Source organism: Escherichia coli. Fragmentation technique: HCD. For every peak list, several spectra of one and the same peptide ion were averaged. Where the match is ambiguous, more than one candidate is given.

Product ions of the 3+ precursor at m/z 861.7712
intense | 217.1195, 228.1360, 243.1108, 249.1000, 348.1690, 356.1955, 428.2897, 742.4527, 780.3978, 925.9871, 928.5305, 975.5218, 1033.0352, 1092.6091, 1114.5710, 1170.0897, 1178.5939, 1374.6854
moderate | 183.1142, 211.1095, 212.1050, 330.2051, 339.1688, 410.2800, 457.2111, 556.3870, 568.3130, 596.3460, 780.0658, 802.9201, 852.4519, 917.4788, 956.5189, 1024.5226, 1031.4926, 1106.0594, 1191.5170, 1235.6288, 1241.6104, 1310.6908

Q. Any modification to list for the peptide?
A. None.

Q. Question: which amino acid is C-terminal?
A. Lysine, symbol K.

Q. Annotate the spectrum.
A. 428.29 -> y4, 556.39 -> y5, 742.45 -> y7, 928.53 -> y8, 802.92 -> y13 2+, 852.45 -> y14 2+, 925.99 -> y15 2+, 975.52 -> y16 2+, 1033.04 -> y17 2+, 1114.57 -> y18 2+, 1178.59 -> y19 2+, 1235.63 -> y20 2+, 228.14 -> b2, 356.20 -> b3, 410.28 -> y4-H2O, 917.48 -> y15-NH3 2+, 1024.52 -> y17-NH3 2+, 1106.06 -> y18-NH3 2+, 1170.09 -> y19-NH3 2+, 211.11 -> b2-NH3, 339.17 -> b3-NH3, 243.11 -> int. NQ

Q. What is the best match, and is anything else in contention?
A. LNQYDVFVRNENYWGEKPAIK
Chance of being right: 0.99

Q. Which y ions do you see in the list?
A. y4, y5, y7, y8, y13, y14, y15, y16, y17, y18, y19 and y20.